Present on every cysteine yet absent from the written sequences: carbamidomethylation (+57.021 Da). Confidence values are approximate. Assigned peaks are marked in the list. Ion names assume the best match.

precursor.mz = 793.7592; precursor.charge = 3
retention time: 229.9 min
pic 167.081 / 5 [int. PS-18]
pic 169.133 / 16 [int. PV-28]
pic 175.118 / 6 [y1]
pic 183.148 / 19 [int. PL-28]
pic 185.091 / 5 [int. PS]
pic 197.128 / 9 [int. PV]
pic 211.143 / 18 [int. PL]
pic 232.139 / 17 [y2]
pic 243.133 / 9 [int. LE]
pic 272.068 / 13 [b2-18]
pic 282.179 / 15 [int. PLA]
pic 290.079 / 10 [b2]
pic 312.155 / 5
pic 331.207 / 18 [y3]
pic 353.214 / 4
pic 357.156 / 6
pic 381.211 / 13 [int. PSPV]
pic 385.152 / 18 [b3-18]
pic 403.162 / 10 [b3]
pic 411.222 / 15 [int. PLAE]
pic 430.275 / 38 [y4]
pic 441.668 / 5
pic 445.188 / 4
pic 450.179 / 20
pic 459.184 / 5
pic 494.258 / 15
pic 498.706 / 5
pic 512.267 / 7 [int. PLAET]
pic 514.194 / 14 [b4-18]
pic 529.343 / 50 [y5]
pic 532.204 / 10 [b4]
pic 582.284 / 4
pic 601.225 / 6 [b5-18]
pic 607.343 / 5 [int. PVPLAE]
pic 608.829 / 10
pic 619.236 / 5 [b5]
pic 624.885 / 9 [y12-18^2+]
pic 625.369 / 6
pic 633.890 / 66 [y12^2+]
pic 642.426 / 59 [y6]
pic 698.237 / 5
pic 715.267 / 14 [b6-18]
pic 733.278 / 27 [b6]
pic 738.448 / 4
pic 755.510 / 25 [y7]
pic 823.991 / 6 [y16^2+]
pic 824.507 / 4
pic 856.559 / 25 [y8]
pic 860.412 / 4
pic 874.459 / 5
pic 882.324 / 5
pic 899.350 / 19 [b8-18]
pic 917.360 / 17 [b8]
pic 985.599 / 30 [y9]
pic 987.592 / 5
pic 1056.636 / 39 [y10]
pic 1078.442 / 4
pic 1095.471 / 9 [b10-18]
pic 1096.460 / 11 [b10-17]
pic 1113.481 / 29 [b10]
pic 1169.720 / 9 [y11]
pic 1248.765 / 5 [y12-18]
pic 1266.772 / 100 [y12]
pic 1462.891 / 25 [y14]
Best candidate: ECLESNPSPVPLAETLLVVVGR [firm]
PTMs: only the fixed ones; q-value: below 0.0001; Residues the ladder does not order: E1-C2, P7-S8, P9-V10

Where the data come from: Conditions of this sample: organism: Synechococcus; treatment: cyanophage infection. The proteins underwent trypsin digestion. Fragmentation was carried out by HCD, with Q Exactive as the instrument.